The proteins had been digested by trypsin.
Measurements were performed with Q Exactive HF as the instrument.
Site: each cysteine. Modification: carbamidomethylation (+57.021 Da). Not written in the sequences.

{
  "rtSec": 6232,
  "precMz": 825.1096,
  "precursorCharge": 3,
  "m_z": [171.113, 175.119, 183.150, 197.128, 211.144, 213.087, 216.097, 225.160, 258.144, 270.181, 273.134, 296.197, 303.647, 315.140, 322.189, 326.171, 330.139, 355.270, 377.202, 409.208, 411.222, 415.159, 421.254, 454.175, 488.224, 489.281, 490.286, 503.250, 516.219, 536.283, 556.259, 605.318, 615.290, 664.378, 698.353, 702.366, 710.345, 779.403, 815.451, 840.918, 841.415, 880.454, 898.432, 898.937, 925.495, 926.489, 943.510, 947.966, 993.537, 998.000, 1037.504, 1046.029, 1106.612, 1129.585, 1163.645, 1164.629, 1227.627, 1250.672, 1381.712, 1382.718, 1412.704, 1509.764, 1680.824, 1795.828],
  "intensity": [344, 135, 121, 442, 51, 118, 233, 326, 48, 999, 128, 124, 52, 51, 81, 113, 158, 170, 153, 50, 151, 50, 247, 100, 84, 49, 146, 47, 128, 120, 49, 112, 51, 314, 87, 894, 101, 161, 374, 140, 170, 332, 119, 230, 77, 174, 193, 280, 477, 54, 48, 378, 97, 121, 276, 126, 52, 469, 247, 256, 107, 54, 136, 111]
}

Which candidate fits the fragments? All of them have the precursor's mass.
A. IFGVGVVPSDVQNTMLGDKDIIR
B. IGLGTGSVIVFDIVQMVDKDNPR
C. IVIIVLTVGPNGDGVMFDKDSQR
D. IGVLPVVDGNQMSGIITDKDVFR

D, i.e. IGVLPVVDGNQMSGIITDKDVFR.

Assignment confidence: very strong
Peak assignments: 171.11 b2 | 175.12 y1 | 183.15 int LP-CO | 197.13 int PV | 211.14 int LP | 258.14 int SGI | 270.18 b3 | 296.20 int PVV | 322.19 y2 | 411.22 int PVVD | 415.16 int DGNQ | 421.25 y3 | 536.28 y4 | 664.38 y5 | 779.40 y6 | 840.92 y15++ | 841.42 y15++ isotope | 880.45 y7 | 898.43 y16++ | 898.94 y16++ isotope | 947.97 y17++ | 993.54 y8 | 1037.50 y19-NH3++ | 1046.03 y19++ | 1106.61 y9 | 1163.65 y10 | 1250.67 y11 | 1381.71 y12 | 1382.72 y12 isotope | 1509.76 y13 | 1680.82 y15
Another precursor seems to contribute: TNNWVDDGEAENWQLPDLTEK (3+), giving 216.10 b2 | 330.14 b3 | 377.20 y3 | 490.29 y4 | 516.22 b4 | 615.29 b5 | 702.37 y6 | 815.45 y7 | 943.51 y8 | 1129.59 y9